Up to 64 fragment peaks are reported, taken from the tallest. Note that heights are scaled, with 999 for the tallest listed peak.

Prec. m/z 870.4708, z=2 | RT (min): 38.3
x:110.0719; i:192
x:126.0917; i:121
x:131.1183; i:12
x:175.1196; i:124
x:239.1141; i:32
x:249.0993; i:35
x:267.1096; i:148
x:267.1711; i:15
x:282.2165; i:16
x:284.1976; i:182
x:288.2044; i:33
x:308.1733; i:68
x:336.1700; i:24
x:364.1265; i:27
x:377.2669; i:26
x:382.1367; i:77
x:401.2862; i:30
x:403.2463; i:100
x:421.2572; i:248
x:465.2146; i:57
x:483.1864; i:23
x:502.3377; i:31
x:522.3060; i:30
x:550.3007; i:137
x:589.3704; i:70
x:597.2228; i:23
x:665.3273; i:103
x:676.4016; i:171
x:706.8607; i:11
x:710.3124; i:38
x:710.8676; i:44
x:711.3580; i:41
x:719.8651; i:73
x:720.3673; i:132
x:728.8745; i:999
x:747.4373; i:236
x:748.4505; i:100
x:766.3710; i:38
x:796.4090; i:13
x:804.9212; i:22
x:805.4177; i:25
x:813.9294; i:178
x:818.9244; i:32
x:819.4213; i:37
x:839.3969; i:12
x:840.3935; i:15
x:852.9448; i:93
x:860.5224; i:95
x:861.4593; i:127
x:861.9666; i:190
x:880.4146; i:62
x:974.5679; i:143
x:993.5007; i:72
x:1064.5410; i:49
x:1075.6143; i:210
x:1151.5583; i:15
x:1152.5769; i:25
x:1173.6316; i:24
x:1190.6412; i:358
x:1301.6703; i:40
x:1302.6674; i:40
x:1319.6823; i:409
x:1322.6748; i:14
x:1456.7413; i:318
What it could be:
1) [+42.0106]-LKHEDTNLASSTIIR - tentative, 50%
2) [+42.0106]-LKHEDTNLASSTLLR - tentative, 50%
The sequence fits with Ile and with Leu.
Neutral mass: 1738.927 Da
What each peak is, assuming the first: {"imm H": 110.0719, "y1": 175.1196, "internal HE-CO": 239.1141, "internal HE-H2O": 249.0993, "internal HE": 267.1096, "b2-NH3": 267.1711, "b2": 284.1976, "y2": 288.2044, "internal HED-H2O": 364.1265, "internal HED": 382.1367, "y3": 401.2862, "b3-H2O": 403.2463, "b3": 421.2572, "internal HEDT": 483.1864, "y4": 502.3377, "a4": 522.3060, "b4": 550.3007, "y5": 589.3704, "b5": 665.3273, "y6": 676.4016, "y13-H2O++": 719.8651, "y13-NH3++": 720.3673, "y13++": 728.8745, "y7": 747.4373, "b6": 766.3710, "y8": 860.5224, "prec-H2O++": 861.4593, "prec-H2O++ iso1": 861.9666, "b7": 880.4146, "y9": 974.5679, "b8": 993.5007, "b9": 1064.5410, "y10": 1075.6143, "y11": 1190.6412, "y12-H2O": 1301.6703, "y12-NH3": 1302.6674, "y12": 1319.6823, "y13": 1456.7413}

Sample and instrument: Sample: Homo sapiens. The protein sample was treated with trypsin for digestion. Fragmentation: HCD.